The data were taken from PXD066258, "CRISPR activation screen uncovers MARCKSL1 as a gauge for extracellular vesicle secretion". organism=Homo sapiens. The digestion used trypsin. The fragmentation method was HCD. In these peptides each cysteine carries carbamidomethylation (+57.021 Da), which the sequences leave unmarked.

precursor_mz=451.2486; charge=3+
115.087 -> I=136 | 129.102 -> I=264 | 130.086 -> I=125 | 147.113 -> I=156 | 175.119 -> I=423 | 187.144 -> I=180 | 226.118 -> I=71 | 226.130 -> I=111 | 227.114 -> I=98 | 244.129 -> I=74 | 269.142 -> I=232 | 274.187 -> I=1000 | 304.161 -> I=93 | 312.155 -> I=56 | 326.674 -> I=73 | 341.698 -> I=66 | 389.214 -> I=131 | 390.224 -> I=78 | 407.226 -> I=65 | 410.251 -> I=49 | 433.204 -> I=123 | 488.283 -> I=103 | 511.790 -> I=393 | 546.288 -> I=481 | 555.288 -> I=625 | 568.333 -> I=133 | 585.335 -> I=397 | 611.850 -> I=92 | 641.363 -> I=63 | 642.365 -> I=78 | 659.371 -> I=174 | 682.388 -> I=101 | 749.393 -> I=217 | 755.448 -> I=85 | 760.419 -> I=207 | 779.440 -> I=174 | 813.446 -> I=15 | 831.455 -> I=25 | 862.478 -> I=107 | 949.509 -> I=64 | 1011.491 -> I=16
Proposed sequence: ESISRPPPVDVR, 0.99
Theoretical neutral mass: 1350.7256 Da
Precursor error: -1.2 ppm
Explained intensity: 57%
Cleavages seen: 10 of 11
Protein: SR-related and CTD-associated factor 8 (SCAF8, Q9UPN6)
Location: 1025-1036
Measured neutral mass: 1350.724 Da
Order not fixed by the main ion series: S4-R5
Fragment assignments: y1 at 175.119; y2 at 274.187; b3-H2O at 312.155; b6-H2O++ at 326.674; y6++ at 341.698; y3 at 389.214; y7++ at 390.224; y4 at 488.283; y9++ at 511.790; b5-H2O at 555.288; y10++ at 568.333; y5 at 585.335; y11++ at 611.850; y6 at 682.388; b7-H2O at 749.393; y7 at 779.440